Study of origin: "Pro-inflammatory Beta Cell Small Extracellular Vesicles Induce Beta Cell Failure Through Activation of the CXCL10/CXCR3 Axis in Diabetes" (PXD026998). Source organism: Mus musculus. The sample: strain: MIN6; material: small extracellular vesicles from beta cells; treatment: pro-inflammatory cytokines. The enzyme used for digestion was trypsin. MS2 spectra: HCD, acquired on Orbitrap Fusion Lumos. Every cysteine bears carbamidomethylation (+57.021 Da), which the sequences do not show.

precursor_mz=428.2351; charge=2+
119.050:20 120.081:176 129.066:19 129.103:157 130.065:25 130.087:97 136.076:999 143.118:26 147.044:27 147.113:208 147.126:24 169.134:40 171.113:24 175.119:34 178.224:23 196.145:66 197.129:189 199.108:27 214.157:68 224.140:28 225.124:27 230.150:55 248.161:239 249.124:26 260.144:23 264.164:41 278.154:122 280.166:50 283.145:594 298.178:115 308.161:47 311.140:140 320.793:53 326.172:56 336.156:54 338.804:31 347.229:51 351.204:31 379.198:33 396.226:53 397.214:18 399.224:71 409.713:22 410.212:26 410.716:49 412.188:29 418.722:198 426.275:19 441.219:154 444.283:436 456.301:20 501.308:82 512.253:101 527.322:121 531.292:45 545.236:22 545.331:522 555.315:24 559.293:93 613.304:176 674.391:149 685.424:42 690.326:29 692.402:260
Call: YFTPVTK
Conf.: confident
Calculated monoisotopic mass: 854.4538 Da
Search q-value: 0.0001
From protein: Protocadherin Fat 4 (Fat4, Q2PZL6)
Protein's organism: Mus musculus
Precursor neutral mass: 854.456 Da
Peak labels:
120.081: F immonium
129.103: y1-H2O
130.087: y1-NH3
136.076: Y immonium
147.113: y1
169.134: internal PV-CO
171.113: internal TP-CO
197.129: internal PV
199.108: internal TP
230.150: y2-H2O
248.161: y2
249.124: internal FT
264.164: y5-H2O²⁺
280.166: internal TPV-H2O
283.145: a2
298.178: internal TPV
311.140: b2
347.229: y3
399.224: internal TPVT
412.188: b3
426.275: y4-H2O
444.283: y4
527.322: y5-H2O
545.331: y5
674.391: y6-H2O
692.402: y6